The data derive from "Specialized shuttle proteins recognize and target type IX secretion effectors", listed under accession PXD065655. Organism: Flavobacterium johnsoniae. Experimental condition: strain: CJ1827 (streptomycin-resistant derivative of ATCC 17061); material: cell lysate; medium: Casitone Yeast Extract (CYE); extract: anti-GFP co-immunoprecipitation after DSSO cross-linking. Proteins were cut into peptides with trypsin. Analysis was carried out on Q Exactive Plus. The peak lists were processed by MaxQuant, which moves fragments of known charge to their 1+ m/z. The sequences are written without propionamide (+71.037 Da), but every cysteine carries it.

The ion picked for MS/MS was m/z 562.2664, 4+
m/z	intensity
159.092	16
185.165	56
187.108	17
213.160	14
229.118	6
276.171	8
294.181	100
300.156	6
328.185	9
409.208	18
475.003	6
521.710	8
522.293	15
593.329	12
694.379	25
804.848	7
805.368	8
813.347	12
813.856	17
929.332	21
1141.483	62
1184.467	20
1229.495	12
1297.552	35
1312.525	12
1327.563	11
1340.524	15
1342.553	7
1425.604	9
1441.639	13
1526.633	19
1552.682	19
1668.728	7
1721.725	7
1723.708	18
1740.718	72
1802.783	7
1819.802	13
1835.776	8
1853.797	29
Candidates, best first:
1. VLDVVNYQGDWPQTAIDFK + a calcium ion in place of two protons (+37.947 Da) (site open) (fairly high)
Labelled peaks:
m/z 159.09: Imm-W
m/z 185.17: a2
m/z 213.16: b2
m/z 229.12: internal LD
m/z 276.17: y2-H2O
m/z 294.18: y2
m/z 300.16: internal AID
m/z 328.19: b3
m/z 409.21: y3
m/z 522.29: y4
m/z 593.33: y5
m/z 694.38: y6
m/z 1141.48: b10
m/z 1297.55: y11-H2O
m/z 1327.56: b11
m/z 1425.60: y12-H2O
m/z 1552.68: b13
m/z 1802.78: y15-NH3
m/z 1819.80: y15